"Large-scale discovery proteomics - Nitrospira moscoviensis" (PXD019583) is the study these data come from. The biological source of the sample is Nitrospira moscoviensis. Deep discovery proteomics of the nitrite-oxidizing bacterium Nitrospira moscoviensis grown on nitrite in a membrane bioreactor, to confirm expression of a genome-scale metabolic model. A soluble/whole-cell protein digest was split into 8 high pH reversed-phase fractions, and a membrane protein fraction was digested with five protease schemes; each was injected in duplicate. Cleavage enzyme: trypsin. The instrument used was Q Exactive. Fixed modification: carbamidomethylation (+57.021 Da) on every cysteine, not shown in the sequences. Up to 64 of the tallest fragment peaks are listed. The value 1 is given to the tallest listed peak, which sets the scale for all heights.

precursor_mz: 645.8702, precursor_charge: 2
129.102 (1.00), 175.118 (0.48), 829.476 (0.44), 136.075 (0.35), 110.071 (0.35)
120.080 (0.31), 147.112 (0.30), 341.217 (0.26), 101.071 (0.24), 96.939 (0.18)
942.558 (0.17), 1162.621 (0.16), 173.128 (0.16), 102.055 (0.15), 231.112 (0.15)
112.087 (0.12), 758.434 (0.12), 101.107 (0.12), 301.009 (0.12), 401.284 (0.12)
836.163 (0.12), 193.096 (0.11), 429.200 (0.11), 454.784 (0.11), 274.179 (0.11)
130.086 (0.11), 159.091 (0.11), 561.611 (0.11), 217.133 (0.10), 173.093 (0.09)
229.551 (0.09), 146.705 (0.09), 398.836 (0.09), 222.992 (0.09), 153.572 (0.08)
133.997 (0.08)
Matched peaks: y1 at 175.118 | y7 at 829.476 | immonium Y at 136.075 | y8 at 942.558 | immonium E at 102.055 | immonium R-NH3 at 112.087 | y6 at 758.434 | a1 at 101.107 | y3 at 401.284
ID: KGYIAEIDLIR (near certain, 99%)
Theoretical neutral mass: 1289.7343 Da
Precursor error: -6.6 ppm
Matched intensity: 30%
Bond coverage: 5 of 10
Measured neutral mass: 1289.726 Da